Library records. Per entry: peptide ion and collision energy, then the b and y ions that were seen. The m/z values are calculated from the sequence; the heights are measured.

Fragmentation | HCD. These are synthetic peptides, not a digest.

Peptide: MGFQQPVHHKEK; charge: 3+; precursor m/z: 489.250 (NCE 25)
(147.113,10) y1
(189.069,70) b2
(336.138,20) b3
(404.250,10) y3
(437.748,60) y7 2+
(464.196,10) b4
(501.778,30) y8 2+
(541.309,30) y4
(565.807,80) y9 2+
(592.255,10) b5
(639.341,210) y10 2+
(660.319,10) b11 2+
(667.852,1000) y11 2+
(678.368,30) y5
(874.489,70) y7
(1002.548,10) y8

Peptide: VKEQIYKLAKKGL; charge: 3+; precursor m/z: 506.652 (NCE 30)
(132.102,20) y1
(189.123,30) y2
(228.171,110) b2
(315.221,90) y6 2+
(317.218,120) y3
(357.213,40) b3
(379.268,60) y7 2+
(445.313,60) y4
(460.800,40) y8 2+
(485.272,40) b4
(501.803,50) b8 2+
(516.350,160) y5
(517.342,80) y9 2+
(598.356,70) b5
(601.369,20) b10 2+
(629.434,190) y6
(645.893,1000) y11 2+
(665.416,30) b11 2+
(709.940,500) y12 2+
(757.529,70) y7
(761.419,50) b6
(889.514,30) b7
(920.593,60) y8
(1033.677,30) y9

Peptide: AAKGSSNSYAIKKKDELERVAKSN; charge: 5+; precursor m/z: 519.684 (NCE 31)
(143.081,60) b2
(308.656,60) b7 2+
(328.198,20) b4
(337.701,120) y6 2+
(352.172,60) b8 2+
(402.222,30) y7 2+
(415.230,40) b5
(430.233,30) y11 3+
(436.242,10) b13 3+
(458.764,60) y8 2+
(472.932,30) y12 3+
(478.940,20) b14 3+
(502.262,130) b6
(515.630,180) y13 3+
(517.283,30) b15 3+
(523.285,60) y9 2+
(553.325,250) y14 3+
(577.004,1000) y15 3+
(580.799,90) y10 2+
(616.305,130) b7
(631.358,420) y16 3+
(641.006,30) b18 3+
(644.846,140) y11 2+
(653.859,20) b13 2+
(660.369,330) y17 3+
(674.394,80) y6
(693.039,30) b19 3+
(698.383,70) y18 3+
(703.337,140) b8
(708.894,150) y12 2+
(727.394,60) y19 3+
(772.941,100) y13 2+
(775.420,40) b15 2+
(803.437,70) y7
(829.483,20) y14 2+
(865.002,20) y15 2+

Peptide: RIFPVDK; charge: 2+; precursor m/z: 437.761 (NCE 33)
(147.113,370) y1
(257.660,50) b4 2+
(262.140,490) y2
(270.192,110) b2
(361.208,40) y3
(417.261,1000) b3
(458.261,120) y4
(514.314,90) b4
(605.329,50) y5
(613.382,360) b5
(728.409,510) b6

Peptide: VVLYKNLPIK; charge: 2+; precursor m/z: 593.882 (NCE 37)
(147.113,370) y1
(199.144,1000) b2
(260.197,100) y2
(312.228,170) b3
(356.739,50) y6 2+
(357.250,820) y3
(438.271,190) y7 2+
(470.334,240) y4
(475.292,20) b4
(494.813,190) y8 2+
(544.347,100) y9 2+
(584.377,310) y5
(603.386,20) b5
(712.472,500) y6
(717.429,80) b6
(830.513,90) b7
(875.535,580) y7
(988.619,480) y8
(1087.687,40) y9

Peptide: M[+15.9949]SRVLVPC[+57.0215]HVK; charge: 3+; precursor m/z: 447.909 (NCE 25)
(147.113,40) y1
(245.626,20) b4 2+
(246.181,20) y2
(302.168,210) b5 2+
(320.665,490) y5 2+
(351.702,50) b6 2+
(370.200,20) y6 2+
(383.240,50) y3
(490.244,110) b4
(543.271,60) y4
(597.842,20) y10 2+
(603.328,720) b5
(640.324,1000) y5
(702.397,210) b6
(739.392,40) y6

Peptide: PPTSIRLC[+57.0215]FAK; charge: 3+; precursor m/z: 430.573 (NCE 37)
(147.113,1000) y1
(183.113,21) y3 2+
(195.113,97) b2
(218.150,527) y2
(296.160,21) b3
(326.692,108) b6 2+
(365.218,172) y3
(383.193,32) b4
(383.235,65) b7 2+
(454.263,54) y7 2+
(463.250,312) b8 2+
(497.779,204) y8 2+
(525.249,172) y4
(536.784,43) b9 2+
(548.303,430) y9 2+
(596.829,441) y10 2+
(638.333,129) y5
(652.378,21) b6
(794.434,151) y6
(907.518,161) y7
(925.492,43) b8
(994.550,742) y8
(1095.598,946) y9

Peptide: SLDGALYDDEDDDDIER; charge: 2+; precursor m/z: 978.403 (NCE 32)
(175.119,330) y1
(201.123,150) b2
(304.162,120) y2
(316.150,170) b3
(373.172,150) b4
(417.246,310) y3
(444.209,250) b5
(532.273,260) y4
(647.299,190) y5
(762.326,220) y6
(877.353,120) y7
(1006.396,290) y8
(1121.423,330) y9
(1236.450,930) y10
(1399.513,1000) y11
(1512.597,430) y12
(1583.634,100) y13
(1755.683,110) y15

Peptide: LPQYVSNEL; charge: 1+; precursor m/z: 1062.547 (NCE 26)
(211.144,30) b2
(261.145,20) y2
(339.203,160) b3
(462.219,40) y4
(502.266,600) b4
(561.288,40) y5
(601.334,1000) b5
(688.366,240) b6
(724.351,130) y6
(802.409,240) b7
(852.410,80) y7
(931.452,640) b8
(949.463,340) y8

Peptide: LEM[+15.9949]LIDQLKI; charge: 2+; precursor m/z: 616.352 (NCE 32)
(132.102,80) y1
(243.134,720) b2
(260.197,790) y2
(373.281,170) y3
(390.169,830) b3
(495.289,190) y8 2+
(501.340,230) y4
(503.253,360) b4
(559.810,50) y9 2+
(616.366,1000) y5
(729.451,820) y6
(731.364,110) b6
(842.535,740) y7
(859.423,160) b7
(972.507,90) b8
(989.570,770) y8
(1100.602,70) b9
(1118.613,200) y9

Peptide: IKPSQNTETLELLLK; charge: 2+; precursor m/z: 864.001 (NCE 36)
(147.113,980) y1
(242.186,430) b2
(260.197,1000) y2
(373.281,370) y3
(486.365,540) y4
(615.408,350) y5
(728.492,320) y6
(743.412,350) y13 2+
(829.539,620) y7
(958.582,280) y8
(999.511,240) b9
(1059.630,380) y9
(1173.672,550) y10
(1241.637,350) b11
(1301.731,130) y11
(1354.721,230) b12
(1388.763,320) y12
(1485.816,560) y13

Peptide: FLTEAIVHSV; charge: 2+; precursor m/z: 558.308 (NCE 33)
(118.086,10) y1
(205.118,90) y2
(261.160,530) b2
(342.177,1000) y3
(362.207,100) b3
(428.232,20) y8 2+
(441.246,340) y4
(499.769,30) b9 2+
(554.330,180) y5
(562.287,20) b5
(625.367,400) y6
(754.409,240) y7
(855.457,840) y8
(968.541,70) y9

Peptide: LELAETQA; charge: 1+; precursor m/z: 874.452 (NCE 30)
(218.114,240) y2
(243.134,1000) b2
(319.161,300) y3
(356.218,750) b3
(427.255,380) b4
(556.298,130) b5
(657.345,110) b6
(785.404,80) b7

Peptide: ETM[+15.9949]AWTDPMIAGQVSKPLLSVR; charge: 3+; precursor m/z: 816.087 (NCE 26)
(175.119,60) y1
(231.098,20) b2
(378.133,60) b3
(449.170,70) b4
(592.362,20) y11 2+
(627.880,110) y12 2+
(635.249,40) b5
(684.440,100) y6
(798.469,610) y15 2+
(812.535,30) y7
(855.982,330) y16 2+
(899.567,60) y8
(906.506,1000) y17 2+
(998.636,50) y9
(999.546,490) y18 2+
(1035.064,260) y19 2+
(1126.694,20) y10
(1183.716,90) y11
(1254.753,70) y12